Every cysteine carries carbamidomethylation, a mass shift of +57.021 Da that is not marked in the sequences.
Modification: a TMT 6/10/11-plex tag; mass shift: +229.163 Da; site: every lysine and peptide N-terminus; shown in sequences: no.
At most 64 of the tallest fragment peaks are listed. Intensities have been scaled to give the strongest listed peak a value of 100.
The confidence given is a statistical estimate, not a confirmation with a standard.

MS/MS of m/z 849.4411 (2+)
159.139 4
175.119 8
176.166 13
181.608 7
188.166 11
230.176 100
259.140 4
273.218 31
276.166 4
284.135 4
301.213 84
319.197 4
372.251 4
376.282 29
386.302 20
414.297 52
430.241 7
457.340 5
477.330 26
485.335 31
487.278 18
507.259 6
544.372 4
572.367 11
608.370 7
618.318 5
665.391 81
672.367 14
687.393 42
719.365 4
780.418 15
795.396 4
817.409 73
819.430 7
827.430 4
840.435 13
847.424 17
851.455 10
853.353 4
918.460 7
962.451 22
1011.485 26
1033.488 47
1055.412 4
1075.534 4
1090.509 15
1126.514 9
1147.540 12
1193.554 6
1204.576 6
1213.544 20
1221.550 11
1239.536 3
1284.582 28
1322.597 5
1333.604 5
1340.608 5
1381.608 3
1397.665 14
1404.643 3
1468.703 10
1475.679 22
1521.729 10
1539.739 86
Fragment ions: 376.282: y1 +K; 477.330: y2 +T; 608.370: y3 +M; 665.391: y4 +G; 780.418: y5 +D; 851.455: y6 +A; 1011.485: y7 +C; 1126.514: y8 +D; 1213.544: y9 +S; 1284.582: y10 +A; 1397.665: y11 +I; 301.213: b1 +A; 414.297: b2 +I; 485.335: b3 +A; 572.367: b4 +S; 687.393: b5 +D; 847.424: b6 +C; 918.460: b7 +A; 1033.488: b8 +D; 1090.509: b9 +G; 1221.550: b10 +M; 1322.597: b11 +T; 273.218: a1; 386.302: a2; 457.340: a3; 544.372: a4; 819.430: a6; 1193.554: a10; 840.435: parent-H2O++
Top hit: AIASDCADGMTK (near certain)
Elemental formula: C64[13C]8H122N16[15N]2O24S2
Monoisotopic mass: 1696.8530 Da
Intensity explained: 58%
Bond coverage: 11 of 11
Residues the ladder does not order: none
Likely interfering peptide: AADMTGADIEAM(+15.99)TR, charge 2, m/z 849.41; its peaks: 175.119: y1; 276.166: y2; 487.278: b3; 618.318: b4; 719.365: b5; 962.451: b8; 1075.534: b9; 1204.576: b10

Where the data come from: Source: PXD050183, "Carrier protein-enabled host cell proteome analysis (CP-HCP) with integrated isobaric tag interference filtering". The sample derives from Escherichia coli. Sample details: strain: DH5-alpha; material: cell lysate digest; medium: LB broth. Protease: trypsin. Setup: Orbitrap Fusion, HCD.